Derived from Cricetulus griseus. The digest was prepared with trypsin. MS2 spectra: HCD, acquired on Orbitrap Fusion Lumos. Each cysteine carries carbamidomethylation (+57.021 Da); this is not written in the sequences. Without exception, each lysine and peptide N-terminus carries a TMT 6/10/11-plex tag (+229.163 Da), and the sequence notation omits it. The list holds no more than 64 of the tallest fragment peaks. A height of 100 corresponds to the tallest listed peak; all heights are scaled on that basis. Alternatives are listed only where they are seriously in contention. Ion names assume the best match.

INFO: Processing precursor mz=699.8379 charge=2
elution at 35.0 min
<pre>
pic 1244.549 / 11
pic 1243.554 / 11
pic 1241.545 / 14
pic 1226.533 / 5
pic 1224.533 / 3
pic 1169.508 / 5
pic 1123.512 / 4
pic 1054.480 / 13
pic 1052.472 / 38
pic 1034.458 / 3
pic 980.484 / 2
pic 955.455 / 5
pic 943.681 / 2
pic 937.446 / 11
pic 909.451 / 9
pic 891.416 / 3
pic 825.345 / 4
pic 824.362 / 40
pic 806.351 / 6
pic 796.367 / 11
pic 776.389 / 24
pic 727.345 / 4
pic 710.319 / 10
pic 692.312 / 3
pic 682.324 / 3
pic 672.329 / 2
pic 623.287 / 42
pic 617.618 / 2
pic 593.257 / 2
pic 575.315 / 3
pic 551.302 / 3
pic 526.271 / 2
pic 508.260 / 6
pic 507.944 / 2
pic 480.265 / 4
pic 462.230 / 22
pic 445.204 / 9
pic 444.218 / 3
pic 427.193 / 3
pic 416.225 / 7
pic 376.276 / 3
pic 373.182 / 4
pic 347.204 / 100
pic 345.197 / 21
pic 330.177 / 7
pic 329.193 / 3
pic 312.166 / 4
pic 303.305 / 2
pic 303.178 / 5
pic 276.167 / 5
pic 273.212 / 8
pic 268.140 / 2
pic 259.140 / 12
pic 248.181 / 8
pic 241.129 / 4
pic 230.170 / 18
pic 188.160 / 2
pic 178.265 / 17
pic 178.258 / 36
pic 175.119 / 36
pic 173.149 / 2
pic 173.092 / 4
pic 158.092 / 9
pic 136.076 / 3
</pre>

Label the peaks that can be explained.
175.119 → y1
276.167 → y2
347.204 → y3
462.230 → y4
575.315 → y5
776.389 → y7
891.416 → y8
1054.480 → y9
345.197 → b1
508.260 → b2
623.287 → b3
710.319 → b4
824.362 → b5
937.446 → b6
1052.472 → b7
1123.512 → b8
158.092 → y1-NH3
259.140 → y2-NH3
329.193 → y3-H2O
330.177 → y3-NH3
444.218 → y4-H2O
445.204 → y4-NH3
672.329 → y6-NH3
692.312 → b4-H2O
806.351 → b5-H2O
1034.458 → b7-H2O
480.265 → a2
682.324 → a4
796.367 → a5
909.451 → a6
173.092 → internal AT
136.076 → Y immonium
230.170 → tag ion

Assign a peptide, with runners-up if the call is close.
DYDSNLN[Deamidated]ATR [0.99]

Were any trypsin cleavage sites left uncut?
The peptide contains none.

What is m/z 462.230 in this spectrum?
The peak at m/z 462.230 is the ion y4, which here means the last 4 residues (NATR), charge 1+.